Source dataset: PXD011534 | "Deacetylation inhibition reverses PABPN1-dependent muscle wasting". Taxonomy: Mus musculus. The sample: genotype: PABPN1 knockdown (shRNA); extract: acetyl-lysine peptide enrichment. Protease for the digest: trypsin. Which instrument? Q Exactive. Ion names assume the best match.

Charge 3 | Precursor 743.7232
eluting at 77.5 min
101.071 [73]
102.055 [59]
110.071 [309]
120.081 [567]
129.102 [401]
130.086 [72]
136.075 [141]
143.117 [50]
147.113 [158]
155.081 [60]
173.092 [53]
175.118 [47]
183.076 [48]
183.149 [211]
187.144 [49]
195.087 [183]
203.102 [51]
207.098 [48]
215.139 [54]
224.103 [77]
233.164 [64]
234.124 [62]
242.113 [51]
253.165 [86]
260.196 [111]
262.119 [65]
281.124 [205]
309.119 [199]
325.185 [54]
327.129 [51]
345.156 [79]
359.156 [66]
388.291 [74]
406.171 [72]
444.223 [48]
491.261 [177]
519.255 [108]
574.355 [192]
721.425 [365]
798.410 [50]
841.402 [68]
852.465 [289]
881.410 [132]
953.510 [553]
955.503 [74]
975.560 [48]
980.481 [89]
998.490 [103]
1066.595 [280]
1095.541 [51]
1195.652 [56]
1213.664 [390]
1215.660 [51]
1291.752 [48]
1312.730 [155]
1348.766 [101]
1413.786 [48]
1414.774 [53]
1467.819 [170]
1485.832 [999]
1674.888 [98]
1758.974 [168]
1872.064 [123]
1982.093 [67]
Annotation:
  147.113 y1 +K
  260.196 y2 +L
  388.291 y3 +K
  574.355 y5 +GE
  721.425 y6 +F
  852.465 y7 +M
  953.510 y8 +T
  1066.595 y9 +L
  1213.664 y10 +F
  1312.730 y11 +V
  1413.786 y12 +T
  1674.888 y14 +NF
  129.102 y1-18
  130.086 y1-17
  1195.652 y10-18
  183.076 b2-18
  327.129 b4-18
  998.490 b10-18
  102.055 a1
  173.092 a2
  155.081 internal-GP
  187.144 internal-LT-28
  215.139 internal-LT
  224.103 internal-SGP-18
  234.124 internal-NF-28
  242.113 internal-SGP
  262.119 internal-NF
  325.185 internal-PIN
  120.081 Imm-F
Candidates, best first: {"EASGPINFTVFLTMFGEKLK": "99%"}
Modifications: none; Monoisotopic mass: 2228.1551 Da; Explained intensity: 50%; Bond coverage: 12 of 19; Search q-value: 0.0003; Order taken from the database: E1-I6, N7-F8, G16-E17